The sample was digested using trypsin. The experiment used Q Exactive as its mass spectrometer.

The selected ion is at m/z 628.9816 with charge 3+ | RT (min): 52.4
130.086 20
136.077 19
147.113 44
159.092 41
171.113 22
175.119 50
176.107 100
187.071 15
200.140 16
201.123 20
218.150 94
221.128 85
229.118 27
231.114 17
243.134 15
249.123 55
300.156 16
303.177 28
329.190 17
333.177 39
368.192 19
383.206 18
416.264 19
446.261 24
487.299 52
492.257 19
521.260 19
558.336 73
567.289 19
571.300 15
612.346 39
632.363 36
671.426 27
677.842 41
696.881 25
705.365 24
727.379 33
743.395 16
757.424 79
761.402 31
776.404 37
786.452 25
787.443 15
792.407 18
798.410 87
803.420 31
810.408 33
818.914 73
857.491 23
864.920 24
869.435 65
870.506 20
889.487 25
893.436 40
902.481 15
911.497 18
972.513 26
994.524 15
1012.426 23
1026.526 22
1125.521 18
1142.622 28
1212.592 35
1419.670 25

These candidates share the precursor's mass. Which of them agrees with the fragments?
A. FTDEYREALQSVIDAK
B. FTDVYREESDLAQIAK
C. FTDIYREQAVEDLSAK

Option: A; peptide: FTDEYREALQSVIDAK.

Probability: 99%
Peaks accounted for:
130.09	y1-NH3
136.08	imm Y
147.11	y1
200.14	y2-H2O
201.12	y2-NH3
218.15	y2
221.13	a2
231.11	b2-H2O
249.12	b2
300.16	int. IDA
333.18	y3
446.26	y4
632.36	y6
696.88	y12^2
743.40	y7-NH3
761.40	y13^2
810.41	y14-NH3^2
818.91	y14^2
869.44	y15^2
1012.43	b8
1125.52	b9